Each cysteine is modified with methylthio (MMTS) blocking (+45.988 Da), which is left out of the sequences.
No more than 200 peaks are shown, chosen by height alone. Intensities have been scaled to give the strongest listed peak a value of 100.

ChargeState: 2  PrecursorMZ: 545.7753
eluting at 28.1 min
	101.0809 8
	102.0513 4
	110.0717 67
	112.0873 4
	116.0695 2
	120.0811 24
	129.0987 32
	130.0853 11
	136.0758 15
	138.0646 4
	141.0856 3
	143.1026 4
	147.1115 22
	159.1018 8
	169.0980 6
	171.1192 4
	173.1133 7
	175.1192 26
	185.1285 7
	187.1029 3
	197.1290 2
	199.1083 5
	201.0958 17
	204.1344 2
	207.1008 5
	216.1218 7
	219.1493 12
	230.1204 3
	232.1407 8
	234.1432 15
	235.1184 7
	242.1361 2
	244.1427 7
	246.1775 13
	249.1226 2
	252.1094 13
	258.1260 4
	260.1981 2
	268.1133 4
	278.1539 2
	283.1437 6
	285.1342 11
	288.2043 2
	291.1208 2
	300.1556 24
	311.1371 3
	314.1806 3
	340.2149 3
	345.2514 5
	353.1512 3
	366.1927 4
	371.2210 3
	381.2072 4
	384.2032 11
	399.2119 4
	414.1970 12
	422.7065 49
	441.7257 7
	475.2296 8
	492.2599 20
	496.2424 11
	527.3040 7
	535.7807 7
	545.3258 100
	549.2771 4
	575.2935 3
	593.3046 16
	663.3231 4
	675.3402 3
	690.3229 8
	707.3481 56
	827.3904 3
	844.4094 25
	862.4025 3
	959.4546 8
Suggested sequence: VFHNTPGYR
Assignment confidence: 99%
Precursor error: +0.4 ppm
Share of listed intensity explained: 48%
Cleavages seen: 6 of 8
Species: Gallus gallus
Observed mass: 1089.536 Da
What each peak is: y1+ = 175.1192, y4+ = 492.2599, y5+ = 593.3046, y6+ = 707.3481, y7+ = 844.4094, y7++ = 422.7065, y8++ = 496.2424, b3+ = 384.2032, y4-NH3+ = 475.2296, y5-H2O+ = 575.2935, y6-NH3+ = 690.3229, y7-NH3+ = 827.3904, y7-NH3++ = 414.1970, b3-H2O+ = 366.1927, a2+ = 219.1493, int TP = 199.1083, int HN = 252.1094, int FH = 285.1342, immonium H = 110.0717, immonium R-NH3 = 112.0873, immonium F = 120.0811, immonium Y = 136.0758

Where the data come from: Material from Gallus gallus was analysed. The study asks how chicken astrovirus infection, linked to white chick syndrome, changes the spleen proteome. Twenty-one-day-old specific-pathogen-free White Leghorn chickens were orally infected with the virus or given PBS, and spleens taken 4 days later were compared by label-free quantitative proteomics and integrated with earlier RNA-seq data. Recorded for this sample: strain: specific-pathogen-free White Leghorn; material: spleen; time: 4 days post-infection. Peptides were generated by digestion with trypsin. The peptides were measured on Q Exactive.